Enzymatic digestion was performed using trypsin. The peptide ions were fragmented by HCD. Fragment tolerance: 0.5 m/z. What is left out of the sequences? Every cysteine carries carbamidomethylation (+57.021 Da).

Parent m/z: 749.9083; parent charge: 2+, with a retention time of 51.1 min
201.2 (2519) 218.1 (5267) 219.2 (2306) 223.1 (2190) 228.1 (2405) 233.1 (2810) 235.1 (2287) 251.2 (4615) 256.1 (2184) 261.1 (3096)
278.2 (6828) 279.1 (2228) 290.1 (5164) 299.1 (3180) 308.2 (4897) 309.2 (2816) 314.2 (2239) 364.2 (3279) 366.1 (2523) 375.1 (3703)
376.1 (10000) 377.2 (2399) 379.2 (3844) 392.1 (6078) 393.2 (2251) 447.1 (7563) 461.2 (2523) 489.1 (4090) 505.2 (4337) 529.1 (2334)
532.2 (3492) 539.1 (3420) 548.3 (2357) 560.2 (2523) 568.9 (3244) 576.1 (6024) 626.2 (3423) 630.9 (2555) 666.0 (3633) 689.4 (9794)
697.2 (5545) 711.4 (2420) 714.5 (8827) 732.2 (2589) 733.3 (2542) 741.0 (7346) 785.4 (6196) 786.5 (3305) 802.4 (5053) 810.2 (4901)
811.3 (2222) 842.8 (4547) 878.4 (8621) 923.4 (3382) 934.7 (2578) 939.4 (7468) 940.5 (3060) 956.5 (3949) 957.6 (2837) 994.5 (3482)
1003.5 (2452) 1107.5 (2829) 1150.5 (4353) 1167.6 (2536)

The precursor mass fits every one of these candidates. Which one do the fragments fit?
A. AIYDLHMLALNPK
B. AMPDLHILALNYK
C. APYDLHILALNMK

Select C (APYDLHILALNMK).

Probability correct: 99%
Assignments:
689.4  y6+
714.5  y12++
447.1  b4+
939.4  y8+
741.0  prec-H2O++
278.2  y2+
392.1  y3+
576.1  y5+
697.2  b6+
802.4  y7+
810.2  b7+
505.2  y4+
666.0  y11++
994.5  b9+
923.4  b8+
940.5  y8+ iso1
1107.5  b10+
1167.6  y10+
560.2  b5+
393.2  y3+ iso1
314.2  b3-H2O+
811.3  b7+ iso1